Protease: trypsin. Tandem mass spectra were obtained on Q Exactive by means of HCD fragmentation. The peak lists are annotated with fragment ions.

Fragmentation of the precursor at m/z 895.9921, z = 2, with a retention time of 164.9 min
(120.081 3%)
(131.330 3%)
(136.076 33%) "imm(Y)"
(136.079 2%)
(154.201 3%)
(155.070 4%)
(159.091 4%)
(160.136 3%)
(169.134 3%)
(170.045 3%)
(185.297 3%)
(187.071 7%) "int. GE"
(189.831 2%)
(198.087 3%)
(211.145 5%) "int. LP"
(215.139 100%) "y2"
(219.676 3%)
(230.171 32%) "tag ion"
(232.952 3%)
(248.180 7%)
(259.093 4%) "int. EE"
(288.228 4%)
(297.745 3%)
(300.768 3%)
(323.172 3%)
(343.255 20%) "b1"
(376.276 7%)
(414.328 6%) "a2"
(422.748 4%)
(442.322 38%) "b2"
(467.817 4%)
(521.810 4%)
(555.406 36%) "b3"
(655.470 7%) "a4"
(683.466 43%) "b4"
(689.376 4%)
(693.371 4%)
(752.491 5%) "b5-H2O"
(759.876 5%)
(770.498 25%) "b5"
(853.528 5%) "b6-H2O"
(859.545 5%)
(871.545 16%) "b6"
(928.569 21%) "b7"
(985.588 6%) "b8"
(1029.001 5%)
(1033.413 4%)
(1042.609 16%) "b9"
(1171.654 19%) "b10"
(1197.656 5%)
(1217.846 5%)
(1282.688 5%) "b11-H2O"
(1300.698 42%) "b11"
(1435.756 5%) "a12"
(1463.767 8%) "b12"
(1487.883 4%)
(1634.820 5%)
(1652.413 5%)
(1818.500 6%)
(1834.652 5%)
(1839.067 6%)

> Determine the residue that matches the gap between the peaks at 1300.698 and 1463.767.
The residue mass of tyrosine (Y) is 163.063, which matches the gap of 163.069.

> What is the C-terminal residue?
V, that is, valine.

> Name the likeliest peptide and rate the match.
(+229.16)-LVIQSTGGGEEYLPV (near certain)

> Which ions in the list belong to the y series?
y2.

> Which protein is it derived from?
Probable E3 ubiquitin-protein ligase HERC4 (HERC4, Q5GLZ8), residues 1007 to 1021.